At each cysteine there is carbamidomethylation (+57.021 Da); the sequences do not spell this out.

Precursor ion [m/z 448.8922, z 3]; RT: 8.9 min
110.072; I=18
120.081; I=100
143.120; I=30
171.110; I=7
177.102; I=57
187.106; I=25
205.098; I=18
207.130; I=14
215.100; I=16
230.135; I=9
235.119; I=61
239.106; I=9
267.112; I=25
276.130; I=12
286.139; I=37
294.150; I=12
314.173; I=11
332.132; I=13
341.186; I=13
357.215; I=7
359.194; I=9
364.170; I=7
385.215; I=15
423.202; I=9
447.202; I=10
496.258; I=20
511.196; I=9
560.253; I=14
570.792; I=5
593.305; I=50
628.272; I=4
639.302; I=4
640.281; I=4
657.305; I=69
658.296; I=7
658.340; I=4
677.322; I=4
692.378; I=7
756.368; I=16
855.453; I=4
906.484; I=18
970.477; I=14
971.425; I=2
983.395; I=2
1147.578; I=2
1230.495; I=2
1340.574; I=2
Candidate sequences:
* GFAVDVVPHEM[+15.9949]K (99%)
Formula: C60H93N15O18S; Calculated monoisotopic mass: 1343.6544 Da; Intensity explained: 67%; Backbone bonds with an ion: 6 of 11; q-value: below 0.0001; Neutral mass: 1343.655 Da; Residues whose order the peaks leave open: G1-F2, A3-V4, D5-V6, H9-E10, M11-K12
Ions assigned:
Imm-H	110.07
Imm-F	120.08
a(2)	177.10
b(2)	205.10
internal PH	235.12
internal HE	267.11
internal AVD	286.14
y(2)	294.15
internal VDV	314.17
y(3)-CH4SO	359.19
internal PHEM[+15.9949]	511.20
y(4)	560.25
y(10)(2+)	570.79
y(5)-CH4SO	593.31
y(5)-H2O	639.30
y(5)-NH3	640.28
y(5)	657.31
y(6)-CH4SO	692.38
y(6)	756.37
y(8)	970.48

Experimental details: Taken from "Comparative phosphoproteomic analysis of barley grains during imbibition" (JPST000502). The study asks how after-ripening, which reduces grain dormancy, changes phosphosignaling in barley embryos during water imbibition. Freshly harvested and after-ripened half-grains were imbibed for 0, 1, 3 and 10 h, and the phosphoproteomes of the dissected embryos were compared. Protein digestion was performed with trypsin. MS used: TripleTOF 5600.